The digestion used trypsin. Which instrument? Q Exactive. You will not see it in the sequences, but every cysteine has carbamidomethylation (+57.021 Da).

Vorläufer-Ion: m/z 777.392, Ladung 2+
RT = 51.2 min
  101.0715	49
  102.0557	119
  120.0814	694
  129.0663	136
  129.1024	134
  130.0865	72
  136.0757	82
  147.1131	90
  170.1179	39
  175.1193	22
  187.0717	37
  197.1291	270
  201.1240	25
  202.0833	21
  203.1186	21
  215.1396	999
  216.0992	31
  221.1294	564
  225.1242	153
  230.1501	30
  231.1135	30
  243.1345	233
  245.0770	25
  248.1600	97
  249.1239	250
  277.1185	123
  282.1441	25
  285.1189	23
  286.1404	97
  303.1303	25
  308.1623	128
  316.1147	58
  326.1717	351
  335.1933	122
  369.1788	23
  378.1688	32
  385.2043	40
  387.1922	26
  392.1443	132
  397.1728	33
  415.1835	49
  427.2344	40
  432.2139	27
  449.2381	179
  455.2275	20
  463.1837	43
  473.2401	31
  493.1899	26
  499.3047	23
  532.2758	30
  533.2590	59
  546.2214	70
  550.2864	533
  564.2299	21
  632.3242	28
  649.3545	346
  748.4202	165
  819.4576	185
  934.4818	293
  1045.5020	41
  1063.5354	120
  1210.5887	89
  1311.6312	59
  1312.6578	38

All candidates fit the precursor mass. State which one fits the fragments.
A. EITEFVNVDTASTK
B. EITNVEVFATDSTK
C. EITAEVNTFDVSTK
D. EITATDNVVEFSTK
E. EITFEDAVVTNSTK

Answer: E
Ion matches (b and y): 7 for A, 6 for B, 6 for C, 6 for D and 14 for E.

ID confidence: 99%
Marked peaks:
| m/z | ion |
|---|---|
| 147.1131 | y1 +K |
| 248.1600 | y2 +T |
| 335.1933 | y3 +S |
| 449.2381 | y4 +N |
| 550.2864 | y5 +T |
| 649.3545 | y6 +V |
| 748.4202 | y7 +V |
| 819.4576 | y8 +A |
| 934.4818 | y9 +D |
| 1063.5354 | y10 +E |
| 532.2758 | y10^2+ |
| 1210.5887 | y11 +F |
| 1311.6312 | y12 +T |
| 243.1345 | b2 +EI |
| 129.1024 | y1-H2O |
| 130.0865 | y1-NH3 |
| 230.1501 | y2-H2O |
| 432.2139 | y4-NH3 |
| 533.2590 | y5-NH3 |
| 632.3242 | y6-NH3 |
| 1045.5020 | y10-H2O |
| 225.1242 | b2-H2O |
| 326.1717 | b3-H2O |
| 473.2401 | b4-H2O |
| 102.0557 | a1 |
| 215.1396 | a2 |
| 187.0717 | int(DA) |
| 201.1240 | int(VT) |
| 202.0833 | int(NS) |
| 216.0992 | int(TN) |
| 221.1294 | int(TF-CO) |
| 231.1135 | int(TF-H2O) |
| 245.0770 | int(ED) |
| 249.1239 | int(TF) |
| 277.1185 | int(FE) |
| 285.1189 | int(TNS-H2O) |
| 286.1404 | int(DAV) |
| 303.1303 | int(TNS) |
| 316.1147 | int(EDA) |
| 378.1688 | int(TFE) |
| 392.1443 | int(FED) |
| 415.1835 | int(EDAV) |
| 463.1837 | int(FEDA) |
| 493.1899 | int(TFED) |
| 120.0814 | F immonium |